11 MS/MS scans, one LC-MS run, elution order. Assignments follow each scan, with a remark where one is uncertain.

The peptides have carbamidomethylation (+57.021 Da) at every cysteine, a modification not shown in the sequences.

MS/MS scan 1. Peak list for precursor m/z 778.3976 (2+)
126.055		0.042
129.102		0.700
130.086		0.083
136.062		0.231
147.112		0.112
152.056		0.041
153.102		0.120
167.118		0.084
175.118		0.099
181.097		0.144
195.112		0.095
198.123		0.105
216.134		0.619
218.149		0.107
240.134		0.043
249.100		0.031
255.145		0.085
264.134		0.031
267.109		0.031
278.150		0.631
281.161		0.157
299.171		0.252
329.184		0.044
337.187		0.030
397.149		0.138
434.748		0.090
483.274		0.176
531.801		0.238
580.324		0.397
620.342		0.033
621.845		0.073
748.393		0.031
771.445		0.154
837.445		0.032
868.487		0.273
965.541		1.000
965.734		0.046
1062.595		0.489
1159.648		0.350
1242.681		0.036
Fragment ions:
- 129.102: y1-H2O
- 130.086: y1-NH3
- 147.112: y1
- 167.118: int PP-CO
- 195.112: int PP
- 198.123: b2-H2O
- 216.134: b2
- 218.149: y2
- 299.171: b3-H3PO4
- 329.184: y3-NH3
- 397.149: b3
- 434.748: y8 2+
- 483.274: y9 2+
- 531.801: y10 2+
- 580.324: y11 2+
- 620.342: int PPPQTV
- 621.845: y12-H3PO4 2+
- 868.487: y8
- 965.541: y9
- 1062.595: y10
- 1159.648: y11
- 1242.681: y12-H3PO4
Sequence: SKT[+79.9663]PPPPPQTVQAK
Chance of being right: 99%

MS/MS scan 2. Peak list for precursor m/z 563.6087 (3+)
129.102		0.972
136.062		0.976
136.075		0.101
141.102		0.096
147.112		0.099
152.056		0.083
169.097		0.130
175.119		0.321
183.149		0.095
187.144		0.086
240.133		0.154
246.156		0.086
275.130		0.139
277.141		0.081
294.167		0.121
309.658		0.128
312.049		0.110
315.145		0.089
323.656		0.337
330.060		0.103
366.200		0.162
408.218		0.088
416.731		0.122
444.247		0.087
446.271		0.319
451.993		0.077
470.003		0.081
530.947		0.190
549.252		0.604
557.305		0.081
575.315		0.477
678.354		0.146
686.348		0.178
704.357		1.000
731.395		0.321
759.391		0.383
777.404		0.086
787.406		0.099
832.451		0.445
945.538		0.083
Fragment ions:
- 175.119: y1
- 246.156: y2
- 275.130: b5-H3PO4 2+
- 277.141: b2-NH3
- 294.167: b2
- 323.656: b6-H3PO4 2+
- 408.218: y7-NH3 2+
- 416.731: y7 2+
- 444.247: b8-H3PO4 2+
- 446.271: y4
- 530.947: prec-H3PO4 3+
- 549.252: b5-H3PO4
- 557.305: y5-H2O
- 575.315: y5
- 686.348: y6-H2O
- 704.357: y6
- 759.391: b7-H3PO4
- 832.451: y7
- 945.538: y8
Sequence: HREGS[+79.9663]PLKEESLAR
Chance of being right: 99%

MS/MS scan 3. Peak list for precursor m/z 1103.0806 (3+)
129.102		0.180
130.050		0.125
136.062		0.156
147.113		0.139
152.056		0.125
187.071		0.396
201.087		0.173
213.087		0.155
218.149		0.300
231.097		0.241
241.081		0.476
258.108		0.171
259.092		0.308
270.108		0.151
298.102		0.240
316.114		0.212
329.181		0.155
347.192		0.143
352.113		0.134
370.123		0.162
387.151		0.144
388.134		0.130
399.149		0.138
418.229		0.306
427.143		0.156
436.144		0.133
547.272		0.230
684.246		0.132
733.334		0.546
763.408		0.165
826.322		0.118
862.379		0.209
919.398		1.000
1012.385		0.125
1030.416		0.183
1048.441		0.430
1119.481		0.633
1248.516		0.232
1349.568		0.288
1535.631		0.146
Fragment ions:
- 129.102: y1-H2O
- 147.113: y1
- 187.071: b2
- 201.087: int EA
- 213.087: int ET-H2O
- 218.149: y2
- 231.097: int ET
- 241.081: int EE-H2O
- 258.108: int EQ
- 259.092: int EE
- 298.102: int EGE-H2O
- 316.114: int EGE
- 329.181: y3-H2O
- 347.192: y3
- 370.123: int EEE-H2O
- 387.151: int EQE
- 388.134: int EEE
- 418.229: y4
- 547.272: y5
- 733.334: y7
- 862.379: y8
- 919.398: y9
- 1048.441: y10
- 1119.481: y11
- 1248.516: y12
- 1349.568: y13
- 1535.631: y15
Sequence: EGSS[+79.9663]EKDEGEQEEEEGETEAEGEGEEAEAK
Chance of being right: 55%
Other possibilities: EGS[+79.9663]SEKDEGEQEEEEGETEAEGEGEEAEAK [45%]
These differ only in where the modification sits.

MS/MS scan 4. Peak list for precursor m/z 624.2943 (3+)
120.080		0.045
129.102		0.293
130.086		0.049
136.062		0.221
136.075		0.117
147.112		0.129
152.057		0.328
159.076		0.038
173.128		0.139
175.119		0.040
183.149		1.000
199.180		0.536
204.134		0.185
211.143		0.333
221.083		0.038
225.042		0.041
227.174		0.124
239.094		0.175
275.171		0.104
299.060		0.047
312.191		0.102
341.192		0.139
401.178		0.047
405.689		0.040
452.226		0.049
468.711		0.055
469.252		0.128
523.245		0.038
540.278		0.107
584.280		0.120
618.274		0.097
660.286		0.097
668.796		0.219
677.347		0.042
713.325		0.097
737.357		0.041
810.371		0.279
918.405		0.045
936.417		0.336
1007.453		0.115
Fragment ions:
- 129.102: y1-H2O
- 130.086: y1-NH3
- 147.112: y1
- 159.076: int TG
- 183.149: int IP-CO
- 199.180: a2
- 204.134: y2
- 211.143: int IP
- 227.174: b2
- 312.191: int PIT
- 341.192: y3
- 405.689: y7 2+
- 452.226: y4-NH3
- 468.711: y9-H3PO4 2+
- 469.252: y4
- 540.278: int PITGGN
- 584.280: y5
- 618.274: y13-H3PO4 2+
- 668.796: y14-H3PO4 2+
- 713.325: y6
- 810.371: y7
- 936.417: y9-H3PO4
- 1007.453: y10-H3PO4
Sequence: LIPITGGNAGS[+79.9663]PEDQHGK
Chance of being right: 99%

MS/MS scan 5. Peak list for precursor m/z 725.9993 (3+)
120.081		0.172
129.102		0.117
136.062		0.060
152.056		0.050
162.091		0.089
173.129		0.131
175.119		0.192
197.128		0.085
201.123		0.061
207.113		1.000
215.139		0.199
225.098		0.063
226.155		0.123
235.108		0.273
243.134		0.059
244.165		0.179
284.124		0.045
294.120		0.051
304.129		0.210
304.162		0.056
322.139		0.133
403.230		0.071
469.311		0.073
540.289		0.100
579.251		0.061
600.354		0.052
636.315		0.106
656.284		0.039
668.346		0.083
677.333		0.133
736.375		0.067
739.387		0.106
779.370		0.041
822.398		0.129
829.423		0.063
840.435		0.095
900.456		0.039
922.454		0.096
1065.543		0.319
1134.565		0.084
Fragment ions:
- 120.081: F immonium
- 173.129: int SL-CO
- 175.119: y1
- 201.123: int SL
- 207.113: a2
- 225.098: int SH
- 235.108: b2
- 304.129: b3-H2O
- 304.162: y2
- 322.139: b3
- 403.230: y3
- 540.289: y4
- 636.315: y11-H3PO4 2+
- 668.346: y5
- 736.375: y13-H3PO4 2+
- 739.387: y6
- 822.398: y15-H3PO4 2+
- 840.435: y7
- 922.454: y17-H3PO4 2+
- 1065.543: y9
- 1134.565: y10-H3PO4
Sequence: SFSLGDLSHS[+79.9663]PQTAQHVER
Chance of being right: 99%

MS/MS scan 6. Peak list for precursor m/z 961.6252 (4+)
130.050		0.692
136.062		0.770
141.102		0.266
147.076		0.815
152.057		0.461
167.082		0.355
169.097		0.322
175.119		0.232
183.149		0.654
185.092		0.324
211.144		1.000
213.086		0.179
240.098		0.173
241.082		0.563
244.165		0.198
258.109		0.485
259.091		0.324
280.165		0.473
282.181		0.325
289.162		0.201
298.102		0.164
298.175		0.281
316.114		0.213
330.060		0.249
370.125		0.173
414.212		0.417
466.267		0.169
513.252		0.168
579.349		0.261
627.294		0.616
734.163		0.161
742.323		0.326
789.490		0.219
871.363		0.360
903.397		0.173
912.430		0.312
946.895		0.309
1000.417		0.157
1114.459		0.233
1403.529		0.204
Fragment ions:
- 175.119: y1
- 183.149: a2
- 211.144: b2
- 280.165: int PSL-H2O
- 282.181: b3
- 289.162: y2
- 298.175: int PSL
- 466.267: b5
- 513.252: y4
- 579.349: b6
- 627.294: y5
- 742.323: y6
- 789.490: b8
- 871.363: y7
- 1000.417: y8
- 1114.459: y9
- 1403.529: y11
Sequence: LPAPSLPLMM[+15.9949]EGNGNGHEHCS[+79.9663]DCENEEDNSHNR
Chance of being right: 55%
Other possibilities: LPAPSLPLM[+15.9949]MEGNGNGHEHCS[+79.9663]DCENEEDNSHNR [30%]
These differ only in where the modification sits.

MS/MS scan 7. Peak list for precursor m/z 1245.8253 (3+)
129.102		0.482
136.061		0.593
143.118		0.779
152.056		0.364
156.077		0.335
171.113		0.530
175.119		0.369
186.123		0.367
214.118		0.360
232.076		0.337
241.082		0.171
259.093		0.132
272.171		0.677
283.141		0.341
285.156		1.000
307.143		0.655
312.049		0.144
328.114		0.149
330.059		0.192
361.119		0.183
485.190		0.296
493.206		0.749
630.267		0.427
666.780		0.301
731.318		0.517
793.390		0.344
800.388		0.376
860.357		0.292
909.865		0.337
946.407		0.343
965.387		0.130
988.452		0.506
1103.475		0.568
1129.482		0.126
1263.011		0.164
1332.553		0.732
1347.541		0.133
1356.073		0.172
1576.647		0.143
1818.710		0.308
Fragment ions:
- 129.102: y1-H2O
- 143.118: a2
- 171.113: b2
- 186.123: int VN-CO
- 214.118: int VN
- 241.082: int EE-H2O
- 259.093: int EE
- 285.156: b3
- 307.143: y2
- 493.206: y4
- 630.267: y5
- 666.780: y12 2+
- 731.318: y6
- 860.357: y7
- 909.865: y17 2+
- 965.387: y18-NH3 2+
- 988.452: y8
- 1103.475: y9
- 1263.011: y23 2+
- 1332.553: y12
- 1347.541: y24-NH3 2+
- 1818.710: y17
Sequence: AVNVS[+79.9663]EESEWTENSFQGGQEDGGDDKETHGECK
Chance of being right: 65%
Other possibilities: AVNVSEES[+79.9663]EWTENSFQGGQEDGGDDKETHGECK [20%]
These differ only in where the modification sits.

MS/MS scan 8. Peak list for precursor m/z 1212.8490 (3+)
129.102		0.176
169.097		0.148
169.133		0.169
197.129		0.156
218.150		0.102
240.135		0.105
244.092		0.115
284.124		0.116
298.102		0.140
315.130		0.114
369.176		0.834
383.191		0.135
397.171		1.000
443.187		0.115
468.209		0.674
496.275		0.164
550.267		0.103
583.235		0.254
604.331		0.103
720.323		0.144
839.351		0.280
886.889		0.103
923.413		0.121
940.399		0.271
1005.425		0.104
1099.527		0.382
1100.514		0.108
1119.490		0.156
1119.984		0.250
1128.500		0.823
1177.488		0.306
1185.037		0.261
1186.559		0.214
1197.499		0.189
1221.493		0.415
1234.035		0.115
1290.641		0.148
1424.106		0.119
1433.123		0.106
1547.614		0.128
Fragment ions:
- 129.102: y1-H2O
- 169.097: int PA
- 218.150: y2
- 244.092: int DQ
- 298.102: b3
- 315.130: int ADQ
- 369.176: a4
- 397.171: b4
- 443.187: int ADQQ
- 468.209: b5
- 550.267: y10-H3PO4 2+
- 583.235: b6
- 604.331: y5
- 839.351: b8
- 940.399: b9
- 1099.527: y10-H3PO4
- 1128.500: y21-H3PO4 2+
- 1177.488: y21 2+
- 1185.037: y22-H3PO4 2+
- 1186.559: y11-H3PO4
- 1197.499: y10
- 1234.035: y22 2+
Sequence: [-17.0265]-QADVADQQTTELPAENGETENQSPAS[+79.9663]EEEKEAK
Chance of being right: 90%

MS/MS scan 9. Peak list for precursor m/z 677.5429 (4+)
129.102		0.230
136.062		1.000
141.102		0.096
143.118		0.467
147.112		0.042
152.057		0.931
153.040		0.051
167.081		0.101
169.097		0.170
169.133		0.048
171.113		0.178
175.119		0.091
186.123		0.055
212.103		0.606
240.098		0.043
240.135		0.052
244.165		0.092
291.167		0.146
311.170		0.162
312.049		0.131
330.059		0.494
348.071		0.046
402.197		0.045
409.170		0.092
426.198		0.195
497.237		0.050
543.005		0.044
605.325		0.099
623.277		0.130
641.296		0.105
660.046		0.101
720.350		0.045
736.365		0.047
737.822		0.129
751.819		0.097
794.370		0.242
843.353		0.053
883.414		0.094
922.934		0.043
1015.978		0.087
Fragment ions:
- 129.102: y1-H2O
- 143.118: a2
- 147.112: y1
- 171.113: b2
- 186.123: y2-H2O
- 291.167: y3
- 402.197: y4-H2O
- 605.325: y6
- 720.350: y7
- 794.370: b9-NH3
- 843.353: y15-H3PO4 2+
Sequence: AVPNVDAGSIIS[+79.9663]DTERS[+79.9663]DDGKESGK
Chance of being right: 50%
Other possibilities: AVPNVDAGSIIS[+79.9663]DT[+79.9663]ERSDDGKESGK [20%]; AVPNVDAGSIISDT[+79.9663]ERS[+79.9663]DDGKESGK [5%]; AVPNVDAGS[+79.9663]IIS[+79.9663]DTERSDDGKESGK [5%]; another sequence or form [20%]
These differ only in where the modification sits.

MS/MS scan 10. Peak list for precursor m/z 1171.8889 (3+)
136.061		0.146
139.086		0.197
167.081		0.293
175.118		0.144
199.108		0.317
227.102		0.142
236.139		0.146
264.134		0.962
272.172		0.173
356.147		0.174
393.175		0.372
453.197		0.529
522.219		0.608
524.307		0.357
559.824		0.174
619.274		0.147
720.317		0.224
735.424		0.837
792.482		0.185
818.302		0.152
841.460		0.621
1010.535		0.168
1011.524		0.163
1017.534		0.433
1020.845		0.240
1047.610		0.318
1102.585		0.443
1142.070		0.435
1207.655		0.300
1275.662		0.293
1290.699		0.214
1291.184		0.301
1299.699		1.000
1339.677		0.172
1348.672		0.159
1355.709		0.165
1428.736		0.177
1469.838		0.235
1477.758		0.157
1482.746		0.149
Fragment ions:
- 175.118: y1
- 818.302: b8-H2O
- 1142.070: y25 2+
- 1275.662: y28 2+
- 1339.677: y30 2+
Sequence: QSGT[+79.9663]PPGMGAPGIPGASIVGGAGGREPSTTSGGGQLNR
Chance of being right: 45%
Other possibilities: QS[+79.9663]GTPPGMGAPGIPGASIVGGAGGREPSTTSGGGQLNR [15%]; another sequence or form [40%]
These differ only in where the modification sits.

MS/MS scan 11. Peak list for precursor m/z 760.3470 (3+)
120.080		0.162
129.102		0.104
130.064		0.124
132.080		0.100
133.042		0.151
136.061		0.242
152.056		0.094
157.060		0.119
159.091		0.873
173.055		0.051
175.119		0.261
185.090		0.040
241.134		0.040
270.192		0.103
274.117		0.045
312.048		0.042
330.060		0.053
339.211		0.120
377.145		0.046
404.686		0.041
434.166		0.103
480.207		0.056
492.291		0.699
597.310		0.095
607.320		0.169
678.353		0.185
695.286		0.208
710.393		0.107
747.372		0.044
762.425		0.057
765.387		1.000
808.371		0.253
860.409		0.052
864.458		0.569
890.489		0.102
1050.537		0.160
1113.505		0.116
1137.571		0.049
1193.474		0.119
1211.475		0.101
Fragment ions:
- 120.080: F immonium
- 133.042: C(cam) immonium
- 159.091: W immonium
- 173.055: int DG
- 175.119: y1
- 270.192: b2
- 274.117: int SW
- 339.211: b3-H3PO4
- 404.686: b7 2+
- 492.291: y4
- 597.310: b6-H3PO4
- 607.320: y5
- 678.353: y6
- 695.286: b6
- 710.393: b7-H3PO4
- 747.372: y7-H2O
- 765.387: y7
- 808.371: b7
- 864.458: y8
- 1050.537: y9
- 1137.571: y10
- 1211.475: b11-H2O
Sequence: RLS[+79.9663]GSNLCSSSWVSADGFLR
Chance of being right: 75%
Other possibilities: RLSGS[+79.9663]NLCSSSWVSADGFLR [20%]
These differ only in where the modification sits.

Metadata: The sample was prepared from Mus musculus. Sample conditions: extract: phosphopeptides (titanium dioxide enrichment). The peptides come from proteins digested with trypsin. Recorded on Q Exactive.